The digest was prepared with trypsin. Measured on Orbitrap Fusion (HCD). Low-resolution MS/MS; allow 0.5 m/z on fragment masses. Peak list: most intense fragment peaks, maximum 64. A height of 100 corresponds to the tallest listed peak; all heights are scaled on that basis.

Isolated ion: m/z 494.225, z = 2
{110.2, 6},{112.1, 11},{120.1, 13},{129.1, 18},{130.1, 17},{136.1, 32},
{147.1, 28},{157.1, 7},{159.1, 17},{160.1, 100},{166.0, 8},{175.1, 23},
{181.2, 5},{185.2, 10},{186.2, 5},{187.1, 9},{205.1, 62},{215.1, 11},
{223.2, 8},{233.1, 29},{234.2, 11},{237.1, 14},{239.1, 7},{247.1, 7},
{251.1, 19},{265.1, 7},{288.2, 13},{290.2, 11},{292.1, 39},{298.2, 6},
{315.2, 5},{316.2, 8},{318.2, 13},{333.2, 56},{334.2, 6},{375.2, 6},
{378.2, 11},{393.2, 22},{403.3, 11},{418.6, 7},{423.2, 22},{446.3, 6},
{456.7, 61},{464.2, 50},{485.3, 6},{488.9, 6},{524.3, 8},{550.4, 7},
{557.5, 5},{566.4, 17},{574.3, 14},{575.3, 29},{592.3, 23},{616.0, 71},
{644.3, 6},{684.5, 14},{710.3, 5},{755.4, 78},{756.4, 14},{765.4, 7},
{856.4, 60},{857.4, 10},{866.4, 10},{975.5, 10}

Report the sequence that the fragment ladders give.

Converting the precursor at m/z 494.225 (2+) to neutral mass gives 986.435 Da.

y ladder, read from the C-terminal end, beginning with water plus a proton (19.018):
y1 147.1: +128.1 = K/Q
y2 333.2: +186.1 = W
y3 464.2: +131.0 = M
y4 592.3: +128.1 = K/Q
y5 755.4: +163.1 = Y
y6 856.4: +101.0 = T
Difference between MH+ and the last y ion: 131.0 = M

Series: b; read from: N-terminus; start: a proton (1.007):
b2 233.1: +232.1 = possibly M + T (order not shown)
b4 524.3: +291.2 = possibly C(+57.02) + M, or K/Q + Y (order not shown)
From: last b ion; to: whole peptide (MH+ - H2O); difference: 445.1 = an unread stretch

MTYQMWK is the matched peptide, and its calculated mass is 986.435 Da. The ladders do not distinguish K from Q.

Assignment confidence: 0.99
Annotation:
129.1  y1-H2O
136.1  Imm-Y
147.1  y1
159.1  Imm-W
205.1  a2
215.1  b2-H2O
233.1  b2
315.2  y2-H2O
316.2  y2-NH3
333.2  y2
378.2  b3-H2O or y5²⁺
446.3  y3-H2O
464.2  y3
485.3  precursor-H2O²⁺
524.3  b4
574.3  y4-H2O
575.3  y4-NH3
592.3  y4
755.4  y5
756.4  y5 M+1
856.4  y6
857.4  y6 M+1